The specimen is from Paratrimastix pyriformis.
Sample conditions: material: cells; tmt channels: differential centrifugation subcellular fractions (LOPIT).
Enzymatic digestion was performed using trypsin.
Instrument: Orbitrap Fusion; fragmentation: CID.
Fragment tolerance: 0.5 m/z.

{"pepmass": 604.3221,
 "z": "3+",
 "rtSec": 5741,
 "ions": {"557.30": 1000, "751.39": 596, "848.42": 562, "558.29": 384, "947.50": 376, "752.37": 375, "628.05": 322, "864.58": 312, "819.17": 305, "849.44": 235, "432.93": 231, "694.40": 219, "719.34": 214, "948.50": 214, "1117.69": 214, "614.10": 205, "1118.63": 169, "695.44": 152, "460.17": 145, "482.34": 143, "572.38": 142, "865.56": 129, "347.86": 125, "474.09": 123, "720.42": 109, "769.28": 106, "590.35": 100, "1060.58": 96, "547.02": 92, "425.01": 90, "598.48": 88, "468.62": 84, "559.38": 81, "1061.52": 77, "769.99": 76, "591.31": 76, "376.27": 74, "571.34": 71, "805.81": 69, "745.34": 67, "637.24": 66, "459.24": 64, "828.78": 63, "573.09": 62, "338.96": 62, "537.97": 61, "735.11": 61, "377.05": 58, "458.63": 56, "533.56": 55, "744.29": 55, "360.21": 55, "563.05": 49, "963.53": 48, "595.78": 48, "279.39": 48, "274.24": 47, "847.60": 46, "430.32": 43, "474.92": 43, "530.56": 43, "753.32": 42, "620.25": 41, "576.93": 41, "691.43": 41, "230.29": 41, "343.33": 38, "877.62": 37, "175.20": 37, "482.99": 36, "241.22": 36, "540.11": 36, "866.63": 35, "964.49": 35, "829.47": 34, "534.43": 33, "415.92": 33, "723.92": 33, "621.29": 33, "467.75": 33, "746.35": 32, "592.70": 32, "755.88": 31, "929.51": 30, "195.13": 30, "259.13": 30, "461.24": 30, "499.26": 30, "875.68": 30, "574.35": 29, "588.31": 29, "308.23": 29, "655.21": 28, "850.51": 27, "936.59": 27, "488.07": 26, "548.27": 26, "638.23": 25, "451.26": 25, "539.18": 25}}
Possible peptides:
1. (tmt)-ISC(cam)EEVLGHPWVR | 99%
Calculated monoisotopic mass: 1809.9399 Da
Precursor mass error: +2.5 ppm
Share of listed intensity explained: 71%
Bonds covered: 12 of 12
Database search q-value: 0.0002
Observed mass: 1809.944 Da
Order not shown by the fragments: none
Assigned peaks: 175.20 [y1] | 274.24 [y2] | 460.17 [y3] | 557.30 [y4] | 694.40 [y5] | 347.86 [y5++] | 751.39 [y6] | 376.27 [y6++] | 864.58 [y7] | 432.93 [y7++] | 963.53 [y8] | 482.34 [y8++] | 547.02 [y9++] | 343.33 [b1] | 430.32 [b2] | 590.35 [b3] | 719.34 [b4] | 848.42 [b5] | 947.50 [b6] | 1060.58 [b7] | 1117.69 [b8] | 628.05 [b9++] | 769.28 [b11++] | 819.17 [b12++] | 572.38 [b3-H2O] | 929.51 [b6-H2O] | 474.09 [b6++ or y8-NH3++] | 598.48 [parent-H2O+++] | 461.24 [y3 13C] | 558.29 [y4 13C] | 720.42 [b4 13C] | 752.37 [y6 13C] | 849.44 [b5 13C] | 865.56 [y7 13C] | 948.50 [b6 13C] | 964.49 [y8 13C] | 1061.52 [b7 13C] | 1118.63 [b8 13C]